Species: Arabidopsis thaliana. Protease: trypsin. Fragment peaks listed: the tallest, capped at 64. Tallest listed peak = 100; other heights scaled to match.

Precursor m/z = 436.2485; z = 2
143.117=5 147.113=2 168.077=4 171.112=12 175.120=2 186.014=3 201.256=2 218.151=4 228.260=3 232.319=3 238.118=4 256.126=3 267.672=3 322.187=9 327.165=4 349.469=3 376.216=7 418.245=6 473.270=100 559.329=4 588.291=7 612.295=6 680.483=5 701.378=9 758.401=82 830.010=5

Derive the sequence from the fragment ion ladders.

A precursor at m/z 436.2485 with charge 2+ means a neutral mass of 870.482 Da.

y series | from C-terminus | start H2O + H+ (19.018):
y1 147.113: +128.095 = K
y2 218.151: +71.038 = A
y4 376.216: +158.065 = maybe A + S, or G + T; order not shown
y5 473.270: +97.054 = P
y6 588.291: +115.021 = D
y7 701.378: +113.087 = L/I
y8 758.401: +57.023 = G
From the last y ion to the whole peptide (MH+): 113.09 = L/I

Sequence with mass gaps: LGLDP[158.065 Da]AK. Mass does not tell L from I, so L stands for either.

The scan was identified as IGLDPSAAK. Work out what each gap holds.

158.065 = SA (calculated 158.069)
Its calculated mass is 870.481 Da, and the precursor gives 870.482.

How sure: 0.99
Peak annotations: 147.113 y1 +K | 218.151 y2 +A | 376.216 y4 +SA | 473.270 y5 +P | 588.291 y6 +D | 701.378 y7 +L | 758.401 y8 +G | 171.112 b2 +IG | 143.117 a2 | 238.118 int PSA-H2O | 256.126 int PSA | 327.165 int PSAA